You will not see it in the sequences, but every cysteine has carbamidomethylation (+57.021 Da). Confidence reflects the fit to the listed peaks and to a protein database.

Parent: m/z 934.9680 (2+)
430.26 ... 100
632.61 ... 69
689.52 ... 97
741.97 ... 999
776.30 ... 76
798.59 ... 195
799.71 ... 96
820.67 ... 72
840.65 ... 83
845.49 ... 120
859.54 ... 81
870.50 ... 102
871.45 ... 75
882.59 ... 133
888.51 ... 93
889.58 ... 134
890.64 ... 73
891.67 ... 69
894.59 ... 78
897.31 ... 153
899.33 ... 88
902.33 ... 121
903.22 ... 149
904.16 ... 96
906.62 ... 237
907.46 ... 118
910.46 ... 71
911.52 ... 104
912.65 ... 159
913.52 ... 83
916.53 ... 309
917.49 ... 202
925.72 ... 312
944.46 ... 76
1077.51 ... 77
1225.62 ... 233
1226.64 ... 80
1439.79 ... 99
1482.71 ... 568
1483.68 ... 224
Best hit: SGEIPCPLAVEAFAAHLS - 0.90
Modified residues: only the fixed ones
Elemental formula: C83H129N21O26S
Precursor error: +4.1 ppm
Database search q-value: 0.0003
Peptide ends: one end was not made by the enzyme
Fragment ions: 741.97 [y14++], 798.59 [y15++], 845.49 [y8+], 882.59 [b17++ or y17-H2O++], 925.72 [prec-H2O++], 944.46 [y9+], 1225.62 [y12+], 1226.64 [y12+ isotope], 1482.71 [y14+], 1483.68 [y14+ isotope]

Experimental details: Experimental condition: run type: standard; material: synthetic tryptic peptide pool. These are CID spectra acquired on Orbitrap Fusion ETD. Fragment masses are of low resolution, good to about 0.5 m/z. Sample: chemically synthesised peptides.